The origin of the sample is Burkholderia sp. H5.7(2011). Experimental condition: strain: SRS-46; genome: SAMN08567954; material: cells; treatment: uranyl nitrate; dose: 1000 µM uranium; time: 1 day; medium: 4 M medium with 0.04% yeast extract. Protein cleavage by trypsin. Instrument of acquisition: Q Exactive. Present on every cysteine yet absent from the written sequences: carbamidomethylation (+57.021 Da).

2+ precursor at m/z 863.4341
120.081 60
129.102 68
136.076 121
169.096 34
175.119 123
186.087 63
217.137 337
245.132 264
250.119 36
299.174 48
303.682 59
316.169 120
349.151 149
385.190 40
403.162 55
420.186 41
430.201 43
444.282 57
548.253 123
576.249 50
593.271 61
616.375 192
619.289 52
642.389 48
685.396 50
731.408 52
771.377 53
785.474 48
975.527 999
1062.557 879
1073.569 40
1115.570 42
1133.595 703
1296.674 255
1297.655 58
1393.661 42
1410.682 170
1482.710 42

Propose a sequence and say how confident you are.
* MLANYASPFDATVVAR, 99%

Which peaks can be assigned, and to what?
120.081,immonium F
136.076,immonium Y
175.119,y1
186.087,int AN
217.137,a2
245.132,b2
299.174,int LAN
316.169,b3
349.151,int ANY
420.186,int ANYA
576.249,b5-NH3
593.271,b5
616.375,y6
731.408,y7
975.527,y9
1062.557,y10
1133.595,y11

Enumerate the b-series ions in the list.
b2, b3 and b5.

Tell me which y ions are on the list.
y1, y6, y7, y9, y10 and y11.